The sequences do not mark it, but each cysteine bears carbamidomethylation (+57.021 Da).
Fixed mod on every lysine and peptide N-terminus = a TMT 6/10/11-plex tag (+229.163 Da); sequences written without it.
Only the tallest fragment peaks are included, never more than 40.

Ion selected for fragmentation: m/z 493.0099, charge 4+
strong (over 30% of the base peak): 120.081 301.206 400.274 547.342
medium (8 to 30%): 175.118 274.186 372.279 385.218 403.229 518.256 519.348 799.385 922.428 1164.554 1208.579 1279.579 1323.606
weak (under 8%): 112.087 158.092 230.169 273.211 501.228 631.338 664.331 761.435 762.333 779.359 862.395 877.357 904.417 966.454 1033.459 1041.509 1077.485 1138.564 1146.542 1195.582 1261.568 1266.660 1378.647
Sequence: AVFVDLEPTVIDEVR with a calcium ion in place of two protons (+37.947 Da); the site is not settled (0.90)
Precursor neutral mass: 1968.010 Da
Interpreted peaks: 112.087 -> immonium R-NH3, 120.081 -> immonium F, 158.092 -> y1-NH3, 175.118 -> y1, 230.169 -> cleaved tag, 273.211 -> a1, 274.186 -> y2, 301.206 -> b1, 372.279 -> a2, 385.218 -> y3-H2O, 400.274 -> b2, 403.229 -> y3, 501.228 -> y4-NH3, 518.256 -> y4, 519.348 -> a3, 547.342 -> b3, 631.338 -> y5, 761.435 -> b5, 1041.509 -> b7, 1077.485 -> y9-H2O, 1138.564 -> b8, 1208.579 -> y10, 1323.606 -> y11

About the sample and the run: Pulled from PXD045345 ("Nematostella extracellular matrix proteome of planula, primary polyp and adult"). Source species: Nematostella vectensis. Sample details: material: decellularized mesoglea (extracellular matrix). The proteins had been digested by trypsin. MS instrument: Q Exactive.